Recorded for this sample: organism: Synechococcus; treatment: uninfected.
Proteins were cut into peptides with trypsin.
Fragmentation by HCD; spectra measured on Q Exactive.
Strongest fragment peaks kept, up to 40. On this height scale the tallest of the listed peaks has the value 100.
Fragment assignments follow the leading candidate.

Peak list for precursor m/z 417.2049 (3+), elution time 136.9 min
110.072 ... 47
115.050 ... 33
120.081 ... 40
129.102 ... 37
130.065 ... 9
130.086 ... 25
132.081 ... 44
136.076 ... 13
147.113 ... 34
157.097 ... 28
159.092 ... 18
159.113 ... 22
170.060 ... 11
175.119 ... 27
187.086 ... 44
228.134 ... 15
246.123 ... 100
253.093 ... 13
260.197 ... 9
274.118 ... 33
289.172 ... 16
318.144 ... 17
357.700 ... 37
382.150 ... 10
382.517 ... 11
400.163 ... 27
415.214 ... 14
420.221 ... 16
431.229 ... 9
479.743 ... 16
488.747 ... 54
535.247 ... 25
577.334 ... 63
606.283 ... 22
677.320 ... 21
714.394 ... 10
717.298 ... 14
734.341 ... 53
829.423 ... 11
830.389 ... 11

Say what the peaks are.
147.113: y1, 260.197: y2, 577.334: y5, 289.172: y5^2, 714.394: y6, 357.700: y6^2, 829.423: y7, 415.214: y7^2, 488.747: y8^2, 274.118: b2, 129.102: y1-H2O, 130.086: y1-NH3, 479.743: y8-H2O^2, 246.123: a2, 253.093: int DH, 318.144: int PGY, 400.163: int FDH, 431.229: int PGYI, 110.072: imm. H, 120.081: imm. F, 136.076: imm. Y, 159.092: imm. W

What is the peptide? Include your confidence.
SWFDHPGYIK, almost certain, 99%